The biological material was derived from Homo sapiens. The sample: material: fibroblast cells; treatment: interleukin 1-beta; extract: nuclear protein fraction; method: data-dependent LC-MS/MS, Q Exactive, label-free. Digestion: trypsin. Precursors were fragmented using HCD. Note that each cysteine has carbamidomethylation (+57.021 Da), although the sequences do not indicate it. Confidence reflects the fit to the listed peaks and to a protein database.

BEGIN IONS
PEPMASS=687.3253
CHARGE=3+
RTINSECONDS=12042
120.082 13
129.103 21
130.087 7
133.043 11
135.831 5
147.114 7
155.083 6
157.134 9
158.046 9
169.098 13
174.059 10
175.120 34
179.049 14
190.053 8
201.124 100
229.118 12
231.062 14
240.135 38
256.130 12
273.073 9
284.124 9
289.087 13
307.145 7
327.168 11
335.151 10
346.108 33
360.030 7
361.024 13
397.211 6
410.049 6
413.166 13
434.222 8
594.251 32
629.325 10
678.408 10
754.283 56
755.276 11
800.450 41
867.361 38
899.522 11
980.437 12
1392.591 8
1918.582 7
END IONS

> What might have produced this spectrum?
#1 DISPAALPGEELLCCVCR [very strong]

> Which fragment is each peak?
201.124	a2
754.283	y5
240.135	internal PAA
867.361	y6
175.120	y1
594.251	y4
169.098	internal PA
413.166	internal PGEE
980.437	y7
256.130	internal SPA
229.118	b2
133.043	Imm-C(cam)
327.168	internal SPAA
335.151	y2
284.124	internal PGE
434.222	y3
1392.591	y11
155.083	internal PG
397.211	internal LPGE

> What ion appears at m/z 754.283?
m/z 754.283 is identified as y5, representing the last 5 residues (CCVCR), charge 1+.

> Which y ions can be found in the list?
y1, y2, y3, y4, y5, y6, y7 and y11.

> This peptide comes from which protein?
PHD finger protein 1 (PHF1, O43189), residues 77 to 94.

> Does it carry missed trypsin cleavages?
It has none.